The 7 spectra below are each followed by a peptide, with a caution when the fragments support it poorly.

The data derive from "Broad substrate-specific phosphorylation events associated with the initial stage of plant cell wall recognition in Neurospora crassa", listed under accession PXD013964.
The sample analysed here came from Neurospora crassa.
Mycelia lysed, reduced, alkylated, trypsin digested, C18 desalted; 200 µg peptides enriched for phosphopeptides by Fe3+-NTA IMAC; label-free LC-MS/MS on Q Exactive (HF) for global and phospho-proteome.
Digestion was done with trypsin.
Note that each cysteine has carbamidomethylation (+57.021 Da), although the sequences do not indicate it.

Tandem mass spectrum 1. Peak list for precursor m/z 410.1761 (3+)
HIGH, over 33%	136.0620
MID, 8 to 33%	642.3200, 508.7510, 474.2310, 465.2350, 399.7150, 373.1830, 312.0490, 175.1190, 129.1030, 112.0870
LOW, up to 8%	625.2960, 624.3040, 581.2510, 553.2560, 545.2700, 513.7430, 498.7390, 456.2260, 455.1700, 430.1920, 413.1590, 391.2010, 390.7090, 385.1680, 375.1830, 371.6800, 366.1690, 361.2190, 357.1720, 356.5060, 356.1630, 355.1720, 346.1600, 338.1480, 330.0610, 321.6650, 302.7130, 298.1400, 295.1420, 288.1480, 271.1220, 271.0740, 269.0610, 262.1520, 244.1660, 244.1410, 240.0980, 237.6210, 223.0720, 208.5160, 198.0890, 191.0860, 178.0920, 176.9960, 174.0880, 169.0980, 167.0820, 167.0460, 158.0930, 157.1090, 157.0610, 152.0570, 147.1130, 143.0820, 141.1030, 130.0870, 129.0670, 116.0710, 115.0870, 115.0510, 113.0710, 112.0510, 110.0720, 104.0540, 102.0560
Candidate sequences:
1) NSMRPAT(+79.97)ESR	tentative, 50%
2) NSMRPATES(+79.97)R	tentative, 45%
Too few site-determining ions to place the modification firmly.
Assignments for the leading candidate:
102.0560: immonium E
104.0540: immonium M
112.0870: immonium R-NH3
157.1090: y1-H2O
158.0930: y1-NH3
174.0880: a2
175.1190: y1
237.6210: y4-H3PO4^2+
244.1410: y2-H2O
262.1520: y2
321.6650: y6-H3PO4^2+
357.1720: int(SMR-H2O)
373.1830: y3-H2O
375.1830: int(SMR)
391.2010: y3
399.7150: y7-H3PO4^2+
465.2350: y8-H3PO4^2+
474.2310: y4-H3PO4
508.7510: y9-H3PO4^2+
545.2700: y5-H3PO4
642.3200: y6-H3PO4

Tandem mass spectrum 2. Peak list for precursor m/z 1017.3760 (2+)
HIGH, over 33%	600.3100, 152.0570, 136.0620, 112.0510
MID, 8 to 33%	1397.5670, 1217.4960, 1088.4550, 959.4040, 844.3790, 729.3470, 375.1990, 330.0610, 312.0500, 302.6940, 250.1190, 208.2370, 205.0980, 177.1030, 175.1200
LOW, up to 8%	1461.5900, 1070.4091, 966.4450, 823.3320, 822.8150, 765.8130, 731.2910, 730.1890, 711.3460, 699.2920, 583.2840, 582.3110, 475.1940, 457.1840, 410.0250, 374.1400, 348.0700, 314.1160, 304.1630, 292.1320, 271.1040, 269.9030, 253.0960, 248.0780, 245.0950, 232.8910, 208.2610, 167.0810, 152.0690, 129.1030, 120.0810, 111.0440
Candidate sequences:
1) GFSNS(+79.97)PM(+15.99)EEDDEPQAER	confident, 99%
Assignments:
120.0810: immonium F
175.1200: y1
177.1030: a2
205.0980: b2
292.1320: b3
304.1630: y2
374.1400: int(PM(+15.99)E)
375.1990: y3
475.1940: b5-H3PO4
582.3110: y5-H2O
583.2840: y5-NH3
600.3100: y5
699.2920: y12-CH4SO^2+
711.3460: y6-H2O
729.3470: y6
731.2910: y12^2+
765.8130: y13-H3PO4^2+
822.8150: y14-H3PO4^2+
844.3790: y7
959.4040: y8
1088.4550: y9
1217.4960: y10
1461.5900: y12

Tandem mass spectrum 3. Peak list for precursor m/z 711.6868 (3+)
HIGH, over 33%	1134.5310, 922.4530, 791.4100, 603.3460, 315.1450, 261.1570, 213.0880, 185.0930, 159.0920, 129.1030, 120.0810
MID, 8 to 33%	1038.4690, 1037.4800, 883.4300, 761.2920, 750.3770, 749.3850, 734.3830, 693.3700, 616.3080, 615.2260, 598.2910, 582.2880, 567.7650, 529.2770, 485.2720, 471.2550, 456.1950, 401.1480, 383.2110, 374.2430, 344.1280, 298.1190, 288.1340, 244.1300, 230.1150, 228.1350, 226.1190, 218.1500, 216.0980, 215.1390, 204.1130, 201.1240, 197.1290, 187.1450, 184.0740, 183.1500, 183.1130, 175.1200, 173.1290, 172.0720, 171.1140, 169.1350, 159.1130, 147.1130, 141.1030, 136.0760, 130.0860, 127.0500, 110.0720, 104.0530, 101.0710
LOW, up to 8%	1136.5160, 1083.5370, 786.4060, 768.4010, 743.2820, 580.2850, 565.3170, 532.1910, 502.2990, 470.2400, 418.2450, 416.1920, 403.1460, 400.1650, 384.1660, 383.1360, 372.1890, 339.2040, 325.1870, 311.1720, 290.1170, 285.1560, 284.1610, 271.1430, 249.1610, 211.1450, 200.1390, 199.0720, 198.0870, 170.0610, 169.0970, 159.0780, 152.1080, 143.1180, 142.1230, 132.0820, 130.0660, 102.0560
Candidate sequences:
1) LTWQSIGNVPDMGMTQLNK	confident, 99%
Assignments:
101.0710: immonium Q
104.0530: immonium M
129.1030: y1-H2O
130.0860: y1-NH3
147.1130: y1
159.0920: immonium W
187.1450: a2
197.1290: b2-H2O
215.1390: b2
244.1300: y2-NH3
261.1570: y2
271.1430: int(GNV)
285.1560: int(IGN)
290.1170: int(GMT)
311.1720: int(NVP)
344.1280: int(PDM)
372.1890: int(SIGN)
374.2430: y3
383.2110: b3-H2O
401.1480: int(PDMG)
416.1920: int(TWQ)
485.2720: y4-NH3
502.2990: y4
529.2770: b4
532.1910: int(PDMGM)
567.7650: y10^2+
598.2910: b5-H2O
603.3460: y5
616.3080: b5
734.3830: y6
750.3770: y14-H2O^2+
768.4010: b7-H2O
786.4060: b7
791.4100: y7
883.4300: b8-NH3
922.4530: y8
1037.4800: y9
1134.5310: y10

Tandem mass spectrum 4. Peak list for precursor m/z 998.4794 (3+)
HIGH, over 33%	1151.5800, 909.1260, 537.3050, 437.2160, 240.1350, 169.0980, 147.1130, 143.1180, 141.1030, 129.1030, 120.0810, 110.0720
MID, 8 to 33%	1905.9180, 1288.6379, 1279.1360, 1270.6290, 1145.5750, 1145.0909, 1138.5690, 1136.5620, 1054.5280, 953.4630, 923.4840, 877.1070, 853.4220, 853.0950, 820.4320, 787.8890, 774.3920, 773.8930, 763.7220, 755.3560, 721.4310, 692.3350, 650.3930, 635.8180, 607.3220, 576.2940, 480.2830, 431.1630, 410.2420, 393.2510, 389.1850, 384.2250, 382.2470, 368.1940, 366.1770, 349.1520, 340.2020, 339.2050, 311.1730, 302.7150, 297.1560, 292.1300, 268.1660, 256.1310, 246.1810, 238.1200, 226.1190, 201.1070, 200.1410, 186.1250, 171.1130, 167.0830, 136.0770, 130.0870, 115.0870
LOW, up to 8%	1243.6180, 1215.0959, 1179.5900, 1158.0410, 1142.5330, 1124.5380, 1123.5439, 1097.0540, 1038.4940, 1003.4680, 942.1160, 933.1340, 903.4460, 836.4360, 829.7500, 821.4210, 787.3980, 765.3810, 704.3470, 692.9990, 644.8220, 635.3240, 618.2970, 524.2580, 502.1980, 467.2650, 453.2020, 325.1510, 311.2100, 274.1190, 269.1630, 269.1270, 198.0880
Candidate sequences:
1) VAPAAGAS(+79.97)PSAKPQYTQHPMSDAIGSFVK	fairly confident, 95%
Assignments:
110.0720: immonium H
120.0810: immonium F
129.1030: y1-H2O
130.0870: y1-NH3
136.0770: immonium Y
141.1030: int(AP-CO)
143.1180: a2
147.1130: y1
169.0980: int(AP)
171.1130: b2
200.1410: int(AK)
226.1190: int(PQ)
238.1200: int(PSA-H2O)
240.1350: int(APA)
246.1810: y2
256.1310: int(PSA)
268.1660: b3
292.1300: int(QY)
297.1560: int(PAAG)
311.1730: int(APAA)
311.2100: a4
339.2050: b4
368.1940: int(PAAGA)
382.2470: a5
384.2250: int(PSAK)
389.1850: int(PQY)
393.2510: y3
410.2420: b5
431.1630: int(PMSD)
467.2650: b6
480.2830: y4
502.1980: int(PMSDA)
537.3050: y5
576.2940: y11^2+
607.3220: b8-H3PO4
635.8180: y12-H2O^2+
644.8220: y12^2+
650.3930: y6
721.4310: y7
923.4840: y9
953.4630: y17^2+
1054.5280: y10
1123.5439: b23-H3PO4^2+
1136.5620: y21-NH3^2+
1151.5800: y11
1179.5900: y22-H3PO4^2+
1215.0959: y23-H3PO4^2+
1243.6180: y24-H3PO4^2+
1270.6290: y12-H2O
1279.1360: y25-H3PO4^2+
1288.6379: y12
1905.9180: y17

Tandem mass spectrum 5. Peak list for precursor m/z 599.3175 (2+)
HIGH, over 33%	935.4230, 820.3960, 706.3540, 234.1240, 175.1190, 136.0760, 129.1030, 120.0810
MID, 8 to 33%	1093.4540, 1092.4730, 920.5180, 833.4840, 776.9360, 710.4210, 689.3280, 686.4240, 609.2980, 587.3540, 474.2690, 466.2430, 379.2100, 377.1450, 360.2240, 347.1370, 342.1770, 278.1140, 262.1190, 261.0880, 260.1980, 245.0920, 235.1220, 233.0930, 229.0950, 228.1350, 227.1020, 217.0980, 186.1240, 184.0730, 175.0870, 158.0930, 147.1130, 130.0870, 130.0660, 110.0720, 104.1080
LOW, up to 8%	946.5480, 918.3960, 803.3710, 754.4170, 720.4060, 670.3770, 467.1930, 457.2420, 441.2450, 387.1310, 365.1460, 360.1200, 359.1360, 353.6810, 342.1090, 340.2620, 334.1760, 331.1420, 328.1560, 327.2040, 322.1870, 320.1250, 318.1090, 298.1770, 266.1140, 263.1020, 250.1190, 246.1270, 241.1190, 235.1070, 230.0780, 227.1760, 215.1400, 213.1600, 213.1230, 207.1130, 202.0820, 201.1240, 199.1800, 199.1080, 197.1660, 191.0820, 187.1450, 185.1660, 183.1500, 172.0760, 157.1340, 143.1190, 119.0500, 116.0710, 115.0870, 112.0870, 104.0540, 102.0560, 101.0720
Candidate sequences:
1) YNSFVLNNVK	confident, 99%
Assignments:
120.0810: immonium F
129.1030: y1-H2O
130.0870: y1-NH3
136.0760: immonium Y
147.1130: y1
250.1190: a2
261.0880: b2-NH3
278.1140: b2
327.2040: int(VLN)
334.1760: int(SFV)
342.1770: int(LNN)
347.1370: b3-H2O
360.2240: y3
365.1460: b3
441.2450: int(VLNN)
457.2420: y4-NH3
474.2690: y4
587.3540: y5
686.4240: y6
706.3540: b6-H2O
820.3960: b7-H2O
833.4840: y7
920.5180: y8
935.4230: b8-NH3

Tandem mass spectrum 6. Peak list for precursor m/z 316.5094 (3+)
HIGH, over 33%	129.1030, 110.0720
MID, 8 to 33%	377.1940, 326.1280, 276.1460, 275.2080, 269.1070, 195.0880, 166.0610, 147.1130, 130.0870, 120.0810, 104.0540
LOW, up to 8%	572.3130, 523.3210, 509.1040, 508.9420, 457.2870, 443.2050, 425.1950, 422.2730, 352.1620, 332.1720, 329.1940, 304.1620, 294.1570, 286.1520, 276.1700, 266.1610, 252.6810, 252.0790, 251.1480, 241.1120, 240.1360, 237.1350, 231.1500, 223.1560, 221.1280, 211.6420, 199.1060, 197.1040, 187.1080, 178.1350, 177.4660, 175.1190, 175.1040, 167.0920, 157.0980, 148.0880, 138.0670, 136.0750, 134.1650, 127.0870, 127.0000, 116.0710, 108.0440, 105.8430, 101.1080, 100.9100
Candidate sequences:
1) MHGVTFKK	confident, 99%
Assignments:
101.1080: immonium K
104.0540: immonium M
110.0720: immonium H
120.0810: immonium F
129.1030: y1-H2O
130.0870: y1-NH3
147.1130: y1
157.0980: int(GV)
167.0920: int(HG-CO)
195.0880: int(HG)
211.6420: y3^2+
241.1120: a2
269.1070: b2
275.2080: y2
276.1700: int(FK)
294.1570: int(HGV)
326.1280: b3
422.2730: y3
425.1950: b4
523.3210: y4

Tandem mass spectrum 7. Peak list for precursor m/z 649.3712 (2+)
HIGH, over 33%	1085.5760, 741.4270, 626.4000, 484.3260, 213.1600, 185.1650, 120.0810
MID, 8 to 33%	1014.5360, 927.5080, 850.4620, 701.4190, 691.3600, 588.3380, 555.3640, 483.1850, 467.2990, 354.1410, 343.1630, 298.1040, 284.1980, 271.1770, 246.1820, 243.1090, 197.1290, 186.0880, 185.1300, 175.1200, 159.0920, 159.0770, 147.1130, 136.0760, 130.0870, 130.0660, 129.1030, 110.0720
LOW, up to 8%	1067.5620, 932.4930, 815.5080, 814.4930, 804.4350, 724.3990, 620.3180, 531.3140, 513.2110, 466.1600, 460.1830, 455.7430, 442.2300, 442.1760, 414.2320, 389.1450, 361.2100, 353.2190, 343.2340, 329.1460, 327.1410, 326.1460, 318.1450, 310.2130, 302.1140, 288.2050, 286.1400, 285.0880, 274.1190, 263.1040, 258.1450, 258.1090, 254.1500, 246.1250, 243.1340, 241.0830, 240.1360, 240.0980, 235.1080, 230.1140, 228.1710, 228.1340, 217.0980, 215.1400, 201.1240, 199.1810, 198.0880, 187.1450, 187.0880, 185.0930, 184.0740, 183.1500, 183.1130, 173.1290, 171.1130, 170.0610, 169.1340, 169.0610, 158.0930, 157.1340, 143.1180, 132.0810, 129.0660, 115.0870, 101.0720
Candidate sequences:
1) LVASWDAAPVLR	fairly confident, 90%
Assignments:
143.1180: int(VA-CO)
158.0930: y1-NH3
159.0770: int(AS)
159.0920: immonium W
169.1340: int(PV-CO)
171.1130: int(VA)
175.1200: y1
185.1650: a2
197.1290: int(PV)
213.1600: b2
240.1360: int(AAP)
246.1250: int(SW-CO)
258.1090: int(DAA)
258.1450: int(VAS)
271.1770: y2-NH3
274.1190: int(SW)
284.1980: b3
288.2050: y2
302.1140: int(WD)
310.2130: int(PVL)
353.2190: b4-H2O
389.1450: int(SWD)
455.7430: y8-NH3^2+
460.1830: int(ASWD)
467.2990: y4-NH3
484.3260: y4
555.3640: y5
626.4000: y6
724.3990: y7-NH3
741.4270: y7
927.5080: y8
1014.5360: y9
1067.5620: y10-H2O
1085.5760: y10